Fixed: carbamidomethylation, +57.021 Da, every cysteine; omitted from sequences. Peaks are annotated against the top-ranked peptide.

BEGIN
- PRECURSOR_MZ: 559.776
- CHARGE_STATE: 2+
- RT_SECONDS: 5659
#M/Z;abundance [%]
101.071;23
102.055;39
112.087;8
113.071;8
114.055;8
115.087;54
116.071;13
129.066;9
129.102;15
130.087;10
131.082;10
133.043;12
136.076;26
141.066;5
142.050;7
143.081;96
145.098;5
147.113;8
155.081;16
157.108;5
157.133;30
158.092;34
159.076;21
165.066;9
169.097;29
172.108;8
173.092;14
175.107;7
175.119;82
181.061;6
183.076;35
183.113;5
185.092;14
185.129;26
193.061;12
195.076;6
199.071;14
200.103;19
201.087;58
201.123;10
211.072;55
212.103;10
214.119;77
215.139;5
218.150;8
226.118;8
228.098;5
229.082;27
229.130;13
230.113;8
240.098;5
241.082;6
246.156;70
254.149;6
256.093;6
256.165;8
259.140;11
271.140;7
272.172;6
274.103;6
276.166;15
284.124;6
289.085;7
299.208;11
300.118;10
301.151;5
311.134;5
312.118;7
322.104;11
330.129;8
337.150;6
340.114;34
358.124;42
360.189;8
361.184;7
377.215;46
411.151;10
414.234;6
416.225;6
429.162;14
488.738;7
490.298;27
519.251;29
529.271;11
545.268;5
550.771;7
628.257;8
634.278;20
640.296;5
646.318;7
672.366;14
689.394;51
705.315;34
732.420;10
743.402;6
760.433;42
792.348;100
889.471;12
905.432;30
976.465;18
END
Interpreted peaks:
y1: 175.119
y2: 246.156
y3: 361.184
y5: 519.251
y6: 634.278
y7: 705.315
y8: 792.348
y9: 905.432
y10: 976.465
y10++: 488.738
b2: 143.081
b3: 214.119
b5: 414.234
y1-H2O: 157.108
y1-NH3: 158.092
y2-NH3: 229.130
a2: 115.087
prec-H2O++: 550.771
int(SAD-H2O): 256.093
int(AAL): 256.165
int(SAD): 274.103
immonium R-NH3: 112.087
Proposed sequence: AAALSADSADAR (0.99)
Formula: C44H75N15O19 | Monoisotopic mass: 1117.5364 Da | Intensity explained: 38% | Cleavages seen: 9 of 11 | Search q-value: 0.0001 | Measured neutral mass: 1117.537 Da | Order not fixed by the main ion series: S8-A9

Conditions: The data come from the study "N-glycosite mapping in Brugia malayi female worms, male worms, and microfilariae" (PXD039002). Sample species: Brugia malayi. Sample conditions: material: whole worms; time: adult male; treatment: PNGase F deglycosylation in 18O water; extract: total tryptic peptides (no enrichment). Digest: trypsin. Recorded on Q Exactive.